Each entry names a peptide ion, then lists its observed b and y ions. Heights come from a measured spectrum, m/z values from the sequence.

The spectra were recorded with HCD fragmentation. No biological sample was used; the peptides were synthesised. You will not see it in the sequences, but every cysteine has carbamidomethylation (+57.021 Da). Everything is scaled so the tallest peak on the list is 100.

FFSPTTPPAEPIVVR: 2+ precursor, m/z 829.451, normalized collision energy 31
[175.119, 2] [y1] [274.187, 1] [y2] [295.144, 8] [b2]
[382.176, 5] [b3] [440.766, 6] [y8^2+] [489.293, 59] [y9^2+]
[539.816, 3] [y10^2+] [583.393, 13] [y5] [638.867, 5] [y12^2+]
[681.324, 1] [b6] [712.435, 2] [y6] [783.472, 3] [y7]
[880.525, 19] [y8] [977.578, 100] [y9] [1078.625, 10] [y10]
[1179.673, 5] [y11] [1276.726, 11] [y12] [1363.758, 5] [y13]

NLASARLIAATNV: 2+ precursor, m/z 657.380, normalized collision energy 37
[118.086, 10] [y1] [228.134, 100] [b2] [232.129, 62] [y2]
[299.171, 35] [b3] [307.174, 3] [b6^2+] [333.177, 16] [y3]
[363.716, 4] [b7^2+] [386.203, 14] [b4] [404.214, 3] [y4]
[420.259, 3] [b8^2+] [455.777, 4] [b9^2+] [457.241, 5] [b5]
[475.251, 2] [y5] [613.342, 29] [b6] [726.426, 32] [b7]
[839.510, 37] [b8] [857.520, 5] [y8] [910.547, 44] [b9]
[928.557, 8] [y9] [981.584, 43] [b10] [1015.589, 28] [y10]
[1082.632, 18] [b11] [1086.627, 50] [y11] [1196.675, 7] [b12]

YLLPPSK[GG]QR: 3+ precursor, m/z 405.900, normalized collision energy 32
[175.119, 20] [y1] [277.155, 37] [b2] [303.178, 14] [y2]
[316.677, 1] [y4^2+] [365.204, 34] [y5^2+] [390.239, 6] [b3]
[413.730, 85] [y6^2+] [487.292, 4] [b4] [545.315, 13] [y3]
[632.347, 30] [y4] [729.400, 100] [y5] [826.453, 12] [y6]

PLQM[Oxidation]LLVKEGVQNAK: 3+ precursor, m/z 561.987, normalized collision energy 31
[147.113, 26] [y1] [211.144, 44] [b2] [218.150, 15] [y2]
[332.193, 18] [y3] [339.203, 26] [b3] [437.243, 44] [y8^2+]
[460.251, 15] [y4] [486.238, 29] [b4] [486.777, 15] [y9^2+]
[534.810, 12] [b9^2+] [543.319, 9] [y10^2+] [559.320, 12] [y5]
[599.322, 47] [b5] [599.861, 12] [y11^2+] [616.341, 62] [y6]
[673.379, 35] [y12^2+] [712.406, 53] [b6] [733.905, 3] [b13^2+]
[737.408, 100] [y13^2+] [745.384, 79] [y7] [793.950, 91] [y14^2+]
[811.475, 29] [b7] [873.479, 56] [y8] [972.547, 29] [y9]
[1085.631, 12] [y10] [1198.715, 6] [y11]

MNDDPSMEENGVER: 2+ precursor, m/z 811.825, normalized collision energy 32
[175.119, 8] [y1] [246.091, 17] [b2] [304.162, 5] [y2]
[361.118, 10] [b3] [403.230, 2] [y3] [460.251, 6] [y4]
[476.145, 14] [b4] [574.256, 19] [y10^2+] [660.229, 1] [b6]
[703.337, 18] [y6] [791.270, 1] [b7] [832.380, 24] [y7]
[963.420, 19] [y8] [1050.452, 24] [y9] [1147.505, 100] [y10]
[1262.532, 11] [y11] [1377.559, 11] [y12] [1491.602, 2] [y13]

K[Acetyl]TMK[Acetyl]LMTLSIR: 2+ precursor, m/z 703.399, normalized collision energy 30
[175.119, 21] [y1] [272.160, 36] [b2] [375.235, 25] [y3]
[403.201, 17] [b3] [488.319, 10] [y4] [567.822, 9] [y9^2+]
[573.307, 21] [b4] [589.367, 20] [y5] [686.391, 16] [b5]
[720.407, 70] [y6] [833.491, 72] [y7] [1003.597, 54] [y8]
[1134.637, 100] [y9] [1235.685, 30] [y10]

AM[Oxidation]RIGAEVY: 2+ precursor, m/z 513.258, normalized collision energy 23
[182.081, 72] [y1] [219.080, 1] [b2] [281.150, 26] [y2]
[308.665, 1] [b6^2+] [373.187, 37] [b7^2+] [375.181, 5] [b3]
[410.192, 2] [y3] [422.721, 80] [b8^2+] [488.265, 7] [b4]
[538.251, 1] [y5] [545.286, 3] [b5] [616.324, 9] [b6]
[651.335, 2] [y6] [745.366, 100] [b7] [807.436, 4] [y7]
[844.435, 98] [b8]

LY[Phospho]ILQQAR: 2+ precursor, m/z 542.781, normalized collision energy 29
[175.119, 8] [y1] [246.156, 10] [y2] [357.121, 96] [b2]
[374.215, 24] [y3] [470.205, 46] [b3] [502.273, 50] [y4]
[583.289, 11] [b4] [615.357, 67] [y5] [728.441, 100] [y6]
[971.471, 41] [y7]